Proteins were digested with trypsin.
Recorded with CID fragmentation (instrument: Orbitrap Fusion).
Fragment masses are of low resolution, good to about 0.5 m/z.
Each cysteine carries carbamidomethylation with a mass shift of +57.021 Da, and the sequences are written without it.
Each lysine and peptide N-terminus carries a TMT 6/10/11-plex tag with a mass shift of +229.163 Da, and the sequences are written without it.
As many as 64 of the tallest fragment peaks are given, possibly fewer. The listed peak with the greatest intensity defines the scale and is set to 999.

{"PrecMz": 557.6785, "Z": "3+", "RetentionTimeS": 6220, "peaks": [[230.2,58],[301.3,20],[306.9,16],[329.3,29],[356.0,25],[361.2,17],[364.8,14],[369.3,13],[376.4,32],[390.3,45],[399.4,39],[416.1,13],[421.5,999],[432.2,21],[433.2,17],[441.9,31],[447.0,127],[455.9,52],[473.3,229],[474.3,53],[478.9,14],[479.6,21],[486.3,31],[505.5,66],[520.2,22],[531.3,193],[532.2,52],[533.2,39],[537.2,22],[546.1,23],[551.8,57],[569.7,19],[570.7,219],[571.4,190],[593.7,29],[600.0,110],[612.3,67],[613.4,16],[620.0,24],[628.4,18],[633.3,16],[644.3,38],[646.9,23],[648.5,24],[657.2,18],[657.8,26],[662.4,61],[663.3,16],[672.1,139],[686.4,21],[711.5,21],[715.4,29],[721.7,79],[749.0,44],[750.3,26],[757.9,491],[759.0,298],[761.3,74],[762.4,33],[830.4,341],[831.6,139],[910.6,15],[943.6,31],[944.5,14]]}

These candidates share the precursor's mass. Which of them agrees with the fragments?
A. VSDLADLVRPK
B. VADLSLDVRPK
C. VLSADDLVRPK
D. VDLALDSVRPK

A, that is, VSDLADLVRPK. b and y ions that find a matching peak: 17 for A, 11 for B, 14 for C and 9 for D.

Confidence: secure, 99%
Identified fragments: 301.3 is a1 | 329.3 is b1 | 376.4 is y1 | 421.5 is y5^2+ | 473.3 is y2 | 474.3 is y2 isotope | 531.3 is b3 | 532.2 is b3 isotope | 570.7 is y8^2+ | 600.0 is b9^2+ | 644.3 is b4 | 648.5 is b10^2+ | 672.1 is y10^2+ | 711.5 is y4-NH3 | 715.4 is b5 | 830.4 is b6 | 831.6 is b6 isotope | 943.6 is b7 | 944.5 is b7 isotope